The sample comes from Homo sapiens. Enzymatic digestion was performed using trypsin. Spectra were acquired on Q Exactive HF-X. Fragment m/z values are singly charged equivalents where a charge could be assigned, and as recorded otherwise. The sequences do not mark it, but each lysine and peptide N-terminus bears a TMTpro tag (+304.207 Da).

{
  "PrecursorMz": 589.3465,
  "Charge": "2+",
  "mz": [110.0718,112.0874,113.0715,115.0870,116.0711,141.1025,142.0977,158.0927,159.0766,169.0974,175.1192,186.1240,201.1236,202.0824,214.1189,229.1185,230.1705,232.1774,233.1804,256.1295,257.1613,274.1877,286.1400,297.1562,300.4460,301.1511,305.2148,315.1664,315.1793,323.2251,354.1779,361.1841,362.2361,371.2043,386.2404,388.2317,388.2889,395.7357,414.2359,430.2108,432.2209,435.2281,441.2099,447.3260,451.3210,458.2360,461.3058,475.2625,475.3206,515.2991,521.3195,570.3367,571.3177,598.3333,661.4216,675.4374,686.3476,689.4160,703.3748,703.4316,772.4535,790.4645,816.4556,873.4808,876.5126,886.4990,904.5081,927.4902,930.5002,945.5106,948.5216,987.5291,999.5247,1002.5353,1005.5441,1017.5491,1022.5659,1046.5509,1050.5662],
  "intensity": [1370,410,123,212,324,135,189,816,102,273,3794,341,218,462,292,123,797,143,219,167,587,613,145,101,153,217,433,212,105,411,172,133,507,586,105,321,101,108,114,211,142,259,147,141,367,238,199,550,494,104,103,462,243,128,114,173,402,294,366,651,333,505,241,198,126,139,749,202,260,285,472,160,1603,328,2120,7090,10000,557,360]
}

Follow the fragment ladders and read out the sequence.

Precursor record: m/z 589.3465 | charge 2+ | neutral mass 1176.678 Da.

The y series is read from the C-terminus and starts from water plus a proton (19.018):
y1 175.1192: +156.1014 = R
y2 274.1877: +99.0685 = V
y3 388.2317: +114.0440 = N
y4 475.2625: +87.0308 = S
y6 703.3748: +228.1123 = a gap (could be D + L/I, or E + V, or M + P, in either order)
y7 816.4556: +113.0808 = L/I
From the last y ion to the intact peptide (MH+): 361.23 = G with the terminal +304.21

Series: b; read from: N-terminus; start: a proton (1.007):
b1 362.2361: +361.2288 = G with the terminal +304.21
b2 475.3206: +113.0845 = L/I
b4 703.4316: +228.1110 = a gap (could be D + L/I, or E + V, or M + P, in either order)
b5 790.4645: +87.0329 = S
b6 904.5081: +114.0436 = N
Beyond the last b ion, up to the whole peptide (MH+, less water): 255.17 = a gap (could be R + V, in either order)

What the steps support is GL[228.1110]SNVR; they leave the rest open. L = Leu or Ile.

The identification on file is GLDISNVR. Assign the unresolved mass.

DI weighs 228.111, for the gap of 228.1110.
Calculated mass 1176.679 Da; observed 1176.678 Da.

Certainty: 99%
Peak identities: 112.0874 R-NH3 immonium | 158.0927 y1-NH3 | 175.1192 y1 | 257.1613 y2-NH3 | 274.1877 y2 | 297.1562 ISN-H2O internal | 301.1511 SNV internal | 305.2148 tag ion | 315.1664 ISN internal | 362.2361 b1 | 371.2043 y3-NH3 | 388.2317 y3 | 414.2359 ISNV internal | 447.3260 a2 | 458.2360 y4-NH3 | 475.2625 y4 | 475.3206 b2 | 570.3367 y5-H2O | 571.3177 y5-NH3 | 675.4374 a4 | 686.3476 y6-NH3 | 703.3748 y6 | 703.4316 b4 | 772.4535 b5-H2O | 790.4645 b5 | 816.4556 y7 | 876.5126 a6 | 886.4990 b6-H2O | 904.5081 b6